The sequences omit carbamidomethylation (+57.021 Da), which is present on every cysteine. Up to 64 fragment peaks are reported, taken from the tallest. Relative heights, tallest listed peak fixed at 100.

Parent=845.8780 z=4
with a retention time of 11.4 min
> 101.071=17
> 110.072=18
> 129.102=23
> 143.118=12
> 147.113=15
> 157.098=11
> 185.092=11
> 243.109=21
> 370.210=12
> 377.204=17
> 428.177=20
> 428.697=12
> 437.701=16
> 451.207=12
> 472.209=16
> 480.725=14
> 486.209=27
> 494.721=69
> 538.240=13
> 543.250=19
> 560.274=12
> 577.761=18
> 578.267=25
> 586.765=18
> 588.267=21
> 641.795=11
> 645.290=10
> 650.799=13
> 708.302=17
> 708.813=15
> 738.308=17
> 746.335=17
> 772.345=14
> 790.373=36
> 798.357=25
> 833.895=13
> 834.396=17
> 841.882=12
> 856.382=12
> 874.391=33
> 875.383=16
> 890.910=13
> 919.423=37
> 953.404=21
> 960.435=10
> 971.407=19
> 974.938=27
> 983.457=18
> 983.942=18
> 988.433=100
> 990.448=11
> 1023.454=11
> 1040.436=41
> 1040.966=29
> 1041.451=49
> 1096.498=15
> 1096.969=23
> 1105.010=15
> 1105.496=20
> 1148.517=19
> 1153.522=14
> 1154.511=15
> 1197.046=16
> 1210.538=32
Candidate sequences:
1. GGQAHHGTQNPSQDQGNSPSGKGLSSQCSNTEK (prob. 99%)
Molecular formula: C132H210N48O55S | Explained intensity: 83% | Bond coverage: 22 of 32 | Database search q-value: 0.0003 | Source protein: Semenogelin-2 (SEMG2, Q02383) | Location: 132-164 | Species: Homo sapiens | Precursor neutral mass: 3379.483 Da | Residues the ladder does not order: G1-Q3, A4-H5, P19-K22, S26-Q27, C28-N30, T31-E32
Peak assignments: 101.071 [imm(Q)]; 110.072 [imm(H)]; 129.102 [y1-18]; 147.113 [y1]; 157.098 [PS-28 internal]; 185.092 [PS internal]; 243.109 [b3]; 370.210 [PSGK internal]; 377.204 [y3]; 428.177 [PSQD internal]; 428.697 [b9-18^2+]; 437.701 [b9^2+]; 451.207 [b5]; 486.209 [b10-17^2+]; 494.721 [b10^2+]; 543.250 [b11^2+]; 560.274 [y5-18]; 577.761 [b12-18^2+]; 578.267 [b12-18^2+ M+1]; 586.765 [b12^2+]; 588.267 [b6]; 641.795 [b13-18^2+]; 645.290 [b7]; 650.799 [b13^2+]; 708.302 [b14^2+]; 738.308 [y6]; 746.335 [b8]; 772.345 [b15^2+]; 790.373 [y15^2+]; 798.357 [y23^3+]; 833.895 [y16^2+]; 834.396 [y16^2+ M+1]; 856.382 [b9-18]; 874.391 [b9]; 890.910 [y17^2+]; 919.423 [y18^2+]; 953.404 [y8]; 971.407 [b10-17]; 974.938 [y19-17^2+]; 983.457 [y19^2+]; 988.433 [b10]; 1040.436 [y9]; 1040.966 [y20^2+]; 1096.498 [y21-17^2+]; 1105.010 [y21^2+]; 1105.496 [b23-18^2+]; 1148.517 [y22^2+]; 1153.522 [y10]; 1154.511 [b12-18]; 1197.046 [y23^2+]; 1210.538 [y11]

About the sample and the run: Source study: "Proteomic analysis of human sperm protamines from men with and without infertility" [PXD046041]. The sample comes from Homo sapiens. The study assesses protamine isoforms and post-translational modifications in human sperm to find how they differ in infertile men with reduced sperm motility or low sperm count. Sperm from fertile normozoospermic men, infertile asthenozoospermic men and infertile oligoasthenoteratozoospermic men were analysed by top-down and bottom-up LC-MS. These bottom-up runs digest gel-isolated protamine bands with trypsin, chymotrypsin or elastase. Sample details: material: sperm; extract: acid-extracted protamines, gel bands of protamine 1 and 2. Proteins were subjected to digestion with trypsin. The measurements were made on Orbitrap Fusion Lumos.